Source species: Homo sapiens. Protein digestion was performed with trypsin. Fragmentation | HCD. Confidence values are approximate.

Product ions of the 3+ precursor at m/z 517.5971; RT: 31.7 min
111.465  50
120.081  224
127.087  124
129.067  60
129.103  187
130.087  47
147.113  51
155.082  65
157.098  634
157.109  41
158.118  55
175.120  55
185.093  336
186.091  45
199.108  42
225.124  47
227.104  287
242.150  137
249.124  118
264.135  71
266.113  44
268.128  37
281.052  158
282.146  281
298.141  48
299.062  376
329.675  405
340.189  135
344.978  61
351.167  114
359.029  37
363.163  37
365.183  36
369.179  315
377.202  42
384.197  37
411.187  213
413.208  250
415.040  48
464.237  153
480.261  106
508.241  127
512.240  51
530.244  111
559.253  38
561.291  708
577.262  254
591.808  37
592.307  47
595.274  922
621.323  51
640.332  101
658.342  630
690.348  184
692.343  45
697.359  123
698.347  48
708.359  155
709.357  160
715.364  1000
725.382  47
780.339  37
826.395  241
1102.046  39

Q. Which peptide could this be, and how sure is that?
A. {"SPPSPELQGPPSTEK": 0.99}

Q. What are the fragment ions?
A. 715.364 -> y7, 595.274 -> b6, 561.291 -> y5, 157.098 -> a2, 658.342 -> y6, 329.675 -> y6^2, 185.093 -> b2, 369.179 -> b4, 227.104 -> int PE, 282.146 -> b3, 577.262 -> b6-18, 413.208 -> y8-18^2, 826.395 -> y8-17, 411.187 -> int PSPE, 129.103 -> y1-18, 690.348 -> b7-18, 708.359 -> b7, 464.237 -> y4, 242.150 -> int LQ, 340.189 -> int PEL, 508.241 -> int PPSPE, 127.087 -> int GP-28, 697.359 -> y7-18, 351.167 -> b4-18, 640.332 -> y6-18, 264.135 -> b3-18, 155.082 -> int GP, 147.113 -> y1, 512.240 -> int PPSTE, 621.323 -> int PPSPEL, 592.307 -> y11^2 M+1, 130.087 -> y1-17, 199.108 -> int PE-28, 377.202 -> y3, 591.808 -> y11^2

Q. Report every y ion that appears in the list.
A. y1, y3, y4, y5, y6, y7 and y11.

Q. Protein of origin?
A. Bcl-2-like protein 12 (BCL2L12, Q9HB09), residues 108 to 122.

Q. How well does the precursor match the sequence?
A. The calculated value is m/z 517.5947, and the resulting error is +4.6 ppm.

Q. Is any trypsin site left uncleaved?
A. No missed sites.